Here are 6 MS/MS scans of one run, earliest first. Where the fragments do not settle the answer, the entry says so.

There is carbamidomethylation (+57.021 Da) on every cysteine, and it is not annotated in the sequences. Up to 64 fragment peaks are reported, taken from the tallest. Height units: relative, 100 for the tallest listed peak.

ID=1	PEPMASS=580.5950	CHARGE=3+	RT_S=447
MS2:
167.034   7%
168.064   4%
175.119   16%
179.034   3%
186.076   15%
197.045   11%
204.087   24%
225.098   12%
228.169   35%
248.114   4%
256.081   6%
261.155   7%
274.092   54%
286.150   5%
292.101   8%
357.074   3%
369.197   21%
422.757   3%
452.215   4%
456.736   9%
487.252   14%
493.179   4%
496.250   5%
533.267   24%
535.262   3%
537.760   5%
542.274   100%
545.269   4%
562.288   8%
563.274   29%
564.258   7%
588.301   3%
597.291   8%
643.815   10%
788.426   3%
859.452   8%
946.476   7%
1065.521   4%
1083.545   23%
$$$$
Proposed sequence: unidentified
Observed mass: 1738.763 Da

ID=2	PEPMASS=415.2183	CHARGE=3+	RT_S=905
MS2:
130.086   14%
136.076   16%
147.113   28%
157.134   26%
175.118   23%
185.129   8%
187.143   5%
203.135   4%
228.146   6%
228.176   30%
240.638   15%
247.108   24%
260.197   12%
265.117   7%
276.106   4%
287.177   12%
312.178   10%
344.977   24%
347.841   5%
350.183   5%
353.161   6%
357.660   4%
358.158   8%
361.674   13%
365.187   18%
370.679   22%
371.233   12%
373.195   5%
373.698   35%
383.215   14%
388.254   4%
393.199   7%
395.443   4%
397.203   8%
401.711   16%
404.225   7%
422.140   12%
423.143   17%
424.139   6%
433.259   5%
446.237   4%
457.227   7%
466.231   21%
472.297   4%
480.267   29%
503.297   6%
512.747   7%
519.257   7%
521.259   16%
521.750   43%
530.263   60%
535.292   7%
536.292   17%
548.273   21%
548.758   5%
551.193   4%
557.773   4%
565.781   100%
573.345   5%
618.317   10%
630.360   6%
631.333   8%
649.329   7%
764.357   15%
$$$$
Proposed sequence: LAQENDELRR (0.95)
Mass error: +1.1 ppm | Cleavages seen: 6 of 9 | Observed mass: 1242.633 Da
Assigned peaks: y9++ at 565.781, y8++ at 530.263, y8-NH3++ at 521.750, a2 at 157.134, y1 at 175.118, y7++ at 466.231, y8-H2O++ at 521.259, y6++ at 401.711, y4++ at 287.177, internal DEL at 358.158, b2 at 185.129, y7-H2O++ at 457.227, y6-NH3++ at 393.199, y4 at 573.345

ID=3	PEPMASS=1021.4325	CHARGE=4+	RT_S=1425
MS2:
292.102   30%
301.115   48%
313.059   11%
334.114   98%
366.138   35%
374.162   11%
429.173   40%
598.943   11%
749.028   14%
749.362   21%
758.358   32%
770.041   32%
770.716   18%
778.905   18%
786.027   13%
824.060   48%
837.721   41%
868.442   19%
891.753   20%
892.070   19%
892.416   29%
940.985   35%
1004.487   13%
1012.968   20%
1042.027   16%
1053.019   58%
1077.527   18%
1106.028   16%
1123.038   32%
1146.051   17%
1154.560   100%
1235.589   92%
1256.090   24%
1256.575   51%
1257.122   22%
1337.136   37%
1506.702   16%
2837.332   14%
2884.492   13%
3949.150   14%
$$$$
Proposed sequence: unknown
Observed mass: 4081.701 Da

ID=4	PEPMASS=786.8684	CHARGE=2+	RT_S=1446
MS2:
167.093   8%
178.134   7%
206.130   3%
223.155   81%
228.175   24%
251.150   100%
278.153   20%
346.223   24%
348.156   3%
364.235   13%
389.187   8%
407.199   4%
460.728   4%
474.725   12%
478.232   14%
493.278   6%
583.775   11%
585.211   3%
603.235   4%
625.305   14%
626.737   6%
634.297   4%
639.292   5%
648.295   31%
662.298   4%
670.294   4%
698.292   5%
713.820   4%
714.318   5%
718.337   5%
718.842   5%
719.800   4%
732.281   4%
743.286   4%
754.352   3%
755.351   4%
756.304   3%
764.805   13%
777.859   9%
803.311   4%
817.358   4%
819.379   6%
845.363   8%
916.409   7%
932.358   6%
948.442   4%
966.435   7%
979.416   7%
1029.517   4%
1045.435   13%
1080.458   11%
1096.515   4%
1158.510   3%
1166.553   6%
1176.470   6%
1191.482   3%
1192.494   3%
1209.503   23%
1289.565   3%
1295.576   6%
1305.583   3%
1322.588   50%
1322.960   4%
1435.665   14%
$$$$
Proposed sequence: no peptide assigned
Observed mass: 1571.722 Da

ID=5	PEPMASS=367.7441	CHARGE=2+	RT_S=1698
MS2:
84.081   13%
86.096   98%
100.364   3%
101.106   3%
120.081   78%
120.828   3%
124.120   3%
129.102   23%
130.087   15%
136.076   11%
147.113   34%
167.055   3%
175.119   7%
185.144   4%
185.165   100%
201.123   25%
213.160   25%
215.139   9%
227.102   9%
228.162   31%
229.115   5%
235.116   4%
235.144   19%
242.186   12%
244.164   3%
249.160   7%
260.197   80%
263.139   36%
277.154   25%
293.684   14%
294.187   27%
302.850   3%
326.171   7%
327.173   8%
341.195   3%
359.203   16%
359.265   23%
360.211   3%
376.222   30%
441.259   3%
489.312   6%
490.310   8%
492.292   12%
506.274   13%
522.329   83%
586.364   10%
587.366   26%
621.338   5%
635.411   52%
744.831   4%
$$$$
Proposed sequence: not identified
Observed mass: 733.474 Da

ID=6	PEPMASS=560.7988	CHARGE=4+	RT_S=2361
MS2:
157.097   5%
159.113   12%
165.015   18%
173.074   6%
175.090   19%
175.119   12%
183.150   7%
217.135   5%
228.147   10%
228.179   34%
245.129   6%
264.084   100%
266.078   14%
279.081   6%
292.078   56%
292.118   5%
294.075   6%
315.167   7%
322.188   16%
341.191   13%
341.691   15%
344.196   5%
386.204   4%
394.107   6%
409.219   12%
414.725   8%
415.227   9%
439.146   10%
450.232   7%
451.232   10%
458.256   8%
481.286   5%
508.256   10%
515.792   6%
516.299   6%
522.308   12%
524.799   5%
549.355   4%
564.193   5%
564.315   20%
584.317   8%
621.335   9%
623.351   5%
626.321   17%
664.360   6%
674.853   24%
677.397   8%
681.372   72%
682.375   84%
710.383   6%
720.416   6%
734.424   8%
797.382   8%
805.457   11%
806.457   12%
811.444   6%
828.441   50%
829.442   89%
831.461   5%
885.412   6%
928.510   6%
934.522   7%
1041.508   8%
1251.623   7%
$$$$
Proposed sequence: unidentified
Observed mass: 2239.166 Da

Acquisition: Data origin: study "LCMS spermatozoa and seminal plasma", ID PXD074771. Sample: Equus caballus. Sample conditions: material: spermatozoa (semen pellet). The proteins had been digested by trypsin. Data were collected with HCD fragmentation on Q Exactive HF.